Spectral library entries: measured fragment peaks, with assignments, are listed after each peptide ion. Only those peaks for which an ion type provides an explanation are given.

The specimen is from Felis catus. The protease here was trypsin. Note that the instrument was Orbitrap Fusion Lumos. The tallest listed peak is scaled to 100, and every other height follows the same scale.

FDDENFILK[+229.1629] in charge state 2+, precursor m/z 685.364
102.055,1% "E immonium"
120.081,31% "F immonium"
217.083,2% "internal-DE-CO"
226.082,3% "internal-EN-H2O"
230.170,23% "intact tag"
231.061,3% "internal-DD"
234.124,4% "internal-NF-CO"
235.108,6% "a2"
244.093,5% "internal-EN"
245.077,7% "internal-DE"
262.119,4% "internal-NF"
263.103,7% "b2"
342.093,3% "internal-DDE-H2O"
359.120,8% "internal-DEN"
360.104,6% "internal-DDE"
375.202,3% "internal-NFI"
376.276,63% "y1"
378.130,17% "b3"
474.147,3% "internal-DDEN"
479.177,3% "a4"
489.159,3% "b4-H2O"
489.360,100% "y2"
506.185,4% "internal-DENF"
507.172,5% "b4"
602.443,64% "y3"
603.208,3% "b5-H2O"
604.189,8% "b5-NH3"
621.214,8% "b5"
749.511,31% "y4"
768.283,6% "b6"
863.553,19% "y5"
992.597,3% "y6"
Match confidence: 99%

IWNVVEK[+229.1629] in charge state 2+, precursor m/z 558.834
102.055,4% "E immonium"
159.091,13% "W immonium"
186.123,15% "internal-NV-CO"
214.118,4% "internal-NV"
230.170,53% "intact tag"
272.175,26% "a2"
300.170,43% "b2"
301.129,23% "internal-WN"
313.187,3% "internal-NVV"
376.275,69% "y1"
400.197,10% "internal-WNV"
414.213,30% "b3"
487.307,8% "y2-H2O"
505.318,76% "y2"
513.281,5% "b4"
604.386,100% "y3"
703.454,32% "y4"
800.471,10% "y5-NH3"
817.496,75% "y5"
1003.573,3% "y6"
Match confidence: 99%